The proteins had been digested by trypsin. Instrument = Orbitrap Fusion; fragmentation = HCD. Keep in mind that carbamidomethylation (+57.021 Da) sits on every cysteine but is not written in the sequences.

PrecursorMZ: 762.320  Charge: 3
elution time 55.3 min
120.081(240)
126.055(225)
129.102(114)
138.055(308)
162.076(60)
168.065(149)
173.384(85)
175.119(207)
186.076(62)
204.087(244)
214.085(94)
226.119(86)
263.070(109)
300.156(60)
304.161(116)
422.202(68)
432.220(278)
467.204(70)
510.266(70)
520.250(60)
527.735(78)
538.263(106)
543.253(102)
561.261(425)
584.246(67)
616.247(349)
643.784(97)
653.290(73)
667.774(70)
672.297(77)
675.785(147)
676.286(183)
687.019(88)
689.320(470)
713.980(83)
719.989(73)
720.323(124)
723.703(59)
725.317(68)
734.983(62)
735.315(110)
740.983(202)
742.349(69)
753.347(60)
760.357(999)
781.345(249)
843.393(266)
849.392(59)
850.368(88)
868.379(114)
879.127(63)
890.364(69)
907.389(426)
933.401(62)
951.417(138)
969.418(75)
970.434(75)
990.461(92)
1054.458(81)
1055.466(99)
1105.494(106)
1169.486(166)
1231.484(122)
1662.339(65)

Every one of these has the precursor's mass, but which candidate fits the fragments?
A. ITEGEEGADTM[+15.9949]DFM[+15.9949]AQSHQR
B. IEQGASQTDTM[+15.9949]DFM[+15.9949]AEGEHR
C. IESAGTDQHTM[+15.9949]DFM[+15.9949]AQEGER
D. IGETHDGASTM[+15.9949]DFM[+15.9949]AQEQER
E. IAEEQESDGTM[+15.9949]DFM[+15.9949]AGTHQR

The peptide is IGETHDGASTM[+15.9949]DFM[+15.9949]AQEQER (D).

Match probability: 99%
Peak annotations: 120.081 -> immonium F; 175.119 -> y1; 263.070 -> int. M[+15.9949]D; 300.156 -> b3; 304.161 -> y2; 432.220 -> y3; 510.266 -> a5; 520.250 -> b5-H2O; 527.735 -> y8++; 538.263 -> b5; 543.253 -> y4-H2O; 561.261 -> y4; 616.247 -> b12++; 653.290 -> b6; 672.297 -> y5-NH3; 689.320 -> y5; 740.983 -> p-CH4SO+++; 742.349 -> y6-H2O; 753.347 -> a8; 760.357 -> y6; 781.345 -> b8; 843.393 -> y7-CH4SO; 850.368 -> b9-H2O; 868.379 -> b9; 890.364 -> y7-NH3; 907.389 -> y7; 951.417 -> b10-H2O; 969.418 -> b10; 990.461 -> y8-CH4SO; 1054.458 -> y8; 1055.466 -> y8 isotope; 1105.494 -> y9-CH4SO; 1169.486 -> y9; 1231.484 -> b12